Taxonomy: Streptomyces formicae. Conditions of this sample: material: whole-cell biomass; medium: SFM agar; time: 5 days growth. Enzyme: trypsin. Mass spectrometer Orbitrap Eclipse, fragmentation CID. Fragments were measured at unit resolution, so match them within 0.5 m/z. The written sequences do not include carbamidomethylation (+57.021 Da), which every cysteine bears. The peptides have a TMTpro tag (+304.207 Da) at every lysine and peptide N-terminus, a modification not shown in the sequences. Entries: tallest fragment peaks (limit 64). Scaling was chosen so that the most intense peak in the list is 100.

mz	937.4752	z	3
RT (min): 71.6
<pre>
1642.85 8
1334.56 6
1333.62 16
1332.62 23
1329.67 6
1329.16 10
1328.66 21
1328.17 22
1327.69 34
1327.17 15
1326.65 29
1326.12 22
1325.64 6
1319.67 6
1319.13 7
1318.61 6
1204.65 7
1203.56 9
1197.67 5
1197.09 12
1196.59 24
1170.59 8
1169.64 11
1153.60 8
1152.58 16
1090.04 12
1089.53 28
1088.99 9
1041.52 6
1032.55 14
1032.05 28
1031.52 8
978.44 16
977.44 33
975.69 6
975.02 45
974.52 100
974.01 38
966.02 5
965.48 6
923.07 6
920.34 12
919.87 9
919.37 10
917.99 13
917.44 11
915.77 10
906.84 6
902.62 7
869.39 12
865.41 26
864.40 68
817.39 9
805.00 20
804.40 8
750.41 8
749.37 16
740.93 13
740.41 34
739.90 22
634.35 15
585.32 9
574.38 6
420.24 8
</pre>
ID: DVDDDLPEEPVIPAQAVEGEGRR
Assignment confidence: firm
Close rivals: none found
Modified residues: only the fixed ones
Formula: C113[13C]7H193N31[15N]2O44
Calculated mass: 2809.4055 Da
Error: -0.6 ppm
Intensity explained: 43%
Cleavages seen: 10 of 22
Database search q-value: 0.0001
Observed mass: 2809.404 Da
Order taken from the database: V2-D3, P7-E8, P10-I12, P13-E18, G19-R22
Fragment matches: b1 = 420.24, y5 = 574.38, y11^2+ = 585.32, b3 = 634.35, y14^2+ = 739.90, b4 = 749.37, b4 isotope = 750.41, y15^2+ = 804.40, b5 = 864.40, b5 isotope = 865.41, y17^2+ = 917.44, y18^2+ = 974.01, b6 = 977.44, b6 isotope = 978.44, y19^2+ = 1031.52, y20^2+ = 1089.53, y11-17 = 1152.58, y11-17 isotope = 1153.60, y11 = 1169.64, y11 isotope = 1170.59, y22^2+ = 1196.59, b8 = 1203.56, b8 isotope = 1204.65, b22^2+ = 1319.13, b9 = 1332.62, b9 isotope = 1333.62